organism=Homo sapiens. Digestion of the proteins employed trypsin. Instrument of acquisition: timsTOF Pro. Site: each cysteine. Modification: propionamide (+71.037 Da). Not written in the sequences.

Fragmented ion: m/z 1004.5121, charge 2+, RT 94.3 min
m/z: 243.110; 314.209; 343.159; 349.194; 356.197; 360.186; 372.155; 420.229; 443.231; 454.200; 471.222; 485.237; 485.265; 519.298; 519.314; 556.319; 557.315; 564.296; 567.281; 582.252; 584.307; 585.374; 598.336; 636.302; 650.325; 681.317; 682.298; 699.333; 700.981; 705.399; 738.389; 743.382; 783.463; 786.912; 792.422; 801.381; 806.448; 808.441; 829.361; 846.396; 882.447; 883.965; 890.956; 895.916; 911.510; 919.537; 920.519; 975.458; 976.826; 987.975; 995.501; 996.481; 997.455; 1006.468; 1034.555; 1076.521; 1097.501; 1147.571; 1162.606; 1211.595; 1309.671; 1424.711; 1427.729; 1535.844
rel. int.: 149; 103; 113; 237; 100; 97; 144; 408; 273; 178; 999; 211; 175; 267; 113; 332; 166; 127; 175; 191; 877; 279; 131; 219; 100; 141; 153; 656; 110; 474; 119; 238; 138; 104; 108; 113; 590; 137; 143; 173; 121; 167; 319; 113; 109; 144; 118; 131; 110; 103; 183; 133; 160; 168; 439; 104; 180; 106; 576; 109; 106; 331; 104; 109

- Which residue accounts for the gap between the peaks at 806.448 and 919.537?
  The distance between the peaks is 113.089, which fits the residue mass of leucine or isoleucine (L/I), 113.084.

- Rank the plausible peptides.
  VENQLDFQDITSVVAMAK, probability 0.99

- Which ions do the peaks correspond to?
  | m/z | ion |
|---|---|
| 243.11 | int(NQ) |
| 343.16 | b3 |
| 349.19 | y3 |
| 372.16 | int(ENQ) |
| 420.23 | y4 |
| 454.20 | b4-NH3 |
| 471.22 | b4 |
| 485.24 | int(ENQL) |
| 519.30 | y5 |
| 567.28 | b5-NH3 |
| 584.31 | b5 |
| 681.32 | b6-H2O |
| 682.30 | b6-NH3 |
| 699.33 | b6 |
| 705.40 | y7 |
| 806.45 | y8 |
| 846.40 | b7 |
| 919.54 | y9 |
| 995.50 | p-H2O++ |
| 1034.56 | y10 |
| 1162.61 | y11 |
| 1309.67 | y12 |
| 1424.71 | y13 |

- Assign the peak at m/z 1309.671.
  m/z 1309.671 represents y12, namely the last 12 residues (FQDITSVVAMAK), charge 1+.

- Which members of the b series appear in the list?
  b3, b4, b5, b6 and b7.

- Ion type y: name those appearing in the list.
  y3, y4, y5, y7, y8, y9, y10, y11, y12 and y13.

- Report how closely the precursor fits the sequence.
  Error in ppm: +5.7 (calculated m/z 1004.5064).